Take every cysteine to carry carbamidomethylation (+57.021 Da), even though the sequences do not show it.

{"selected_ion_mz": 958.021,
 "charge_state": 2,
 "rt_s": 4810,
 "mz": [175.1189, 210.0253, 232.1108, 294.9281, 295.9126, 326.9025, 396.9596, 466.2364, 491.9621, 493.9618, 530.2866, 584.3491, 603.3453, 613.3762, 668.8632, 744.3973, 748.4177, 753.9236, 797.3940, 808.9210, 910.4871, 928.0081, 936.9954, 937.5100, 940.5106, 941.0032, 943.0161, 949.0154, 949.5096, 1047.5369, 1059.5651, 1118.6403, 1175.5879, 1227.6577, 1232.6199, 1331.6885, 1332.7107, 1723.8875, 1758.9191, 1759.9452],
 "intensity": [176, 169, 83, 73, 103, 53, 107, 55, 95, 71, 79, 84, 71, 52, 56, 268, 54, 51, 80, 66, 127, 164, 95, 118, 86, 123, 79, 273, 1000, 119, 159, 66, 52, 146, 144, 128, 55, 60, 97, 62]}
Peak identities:
m/z 175.1189: y(1)
m/z 466.2364: y(4)
m/z 797.3940: y(7)
m/z 910.4871: y(8)
m/z 1047.5369: y(9)
m/z 1175.5879: y(10)
m/z 1232.6199: y(11)
m/z 1331.6885: y(12)
m/z 744.3973: y(13)^2
m/z 808.9210: y(14)^2
m/z 584.3491: b(5)
m/z 1118.6403: b(10)
m/z 603.3453: b(11)^2
m/z 668.8632: b(12)^2
m/z 753.9236: b(14)^2
m/z 1723.8875: b(16)-NH3
m/z 949.0154: parent-H2O^2
m/z 949.5096: parent-NH3^2
Proposed peptide: AKVERVGQHISMIGFSR - near certain
Modifications: none
Elemental formula: C83H139N27O23S
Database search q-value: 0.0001
Measured neutral mass: 1914.027 Da

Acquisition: The study's record names Leishmania tarentolae and Trypanosoma cruzi cruzi. Digestion protease: trypsin. Measurements were performed with Q Exactive as the instrument.